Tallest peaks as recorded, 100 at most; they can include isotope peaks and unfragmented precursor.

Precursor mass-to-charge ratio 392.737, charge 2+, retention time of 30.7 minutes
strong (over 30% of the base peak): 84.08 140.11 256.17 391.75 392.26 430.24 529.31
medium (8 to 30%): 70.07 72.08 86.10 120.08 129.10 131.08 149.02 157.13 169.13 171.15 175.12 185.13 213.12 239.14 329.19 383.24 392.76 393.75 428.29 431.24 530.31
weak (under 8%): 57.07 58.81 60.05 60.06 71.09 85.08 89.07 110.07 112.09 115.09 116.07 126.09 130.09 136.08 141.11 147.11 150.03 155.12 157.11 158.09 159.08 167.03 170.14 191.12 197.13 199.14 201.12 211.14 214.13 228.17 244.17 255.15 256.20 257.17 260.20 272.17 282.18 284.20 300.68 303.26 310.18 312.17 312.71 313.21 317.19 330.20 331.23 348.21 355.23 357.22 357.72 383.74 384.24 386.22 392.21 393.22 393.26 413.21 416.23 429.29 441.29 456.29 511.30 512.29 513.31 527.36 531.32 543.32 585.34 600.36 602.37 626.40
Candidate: AK[+56.0262]VTGPR (90%)
Chemical formula: C34H61N11O10
Matched intensity: 34%
Cleavages seen: 6 of 6
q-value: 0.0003
Matched peaks: 529.31 is y5, 430.24 is y4, 256.17 is b2, 70.07 is immonium P, 72.08 is immonium V, 175.12 is y1, 530.31 is y5 13C, 239.14 is b2-NH3, 329.19 is y3, 431.24 is y4 13C, 357.22 is y6^2+, 312.17 is y3-NH3, 255.15 is y2-NH3, 355.23 is b3, 257.17 is b2 13C, 112.09 is immonium R-NH3, 272.17 is y2, 158.09 is y1-NH3, 531.32 is y5 13C2, 413.21 is y4-NH3, 511.30 is y5-H2O, 357.72 is y6^2+ 13C, 512.29 is y5-NH3, 348.21 is y6-H2O^2+, 228.17 is a2, 330.20 is y3 13C, 157.11 is y1-H2O

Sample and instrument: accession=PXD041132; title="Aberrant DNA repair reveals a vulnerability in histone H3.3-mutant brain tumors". Organism of origin: Homo sapiens. Sample details: strain: U2OS; material: cells (histone gel bands from total extract). The proteins were cleaved with trypsin. MS/MS on Q Exactive HF, fragmentation by HCD.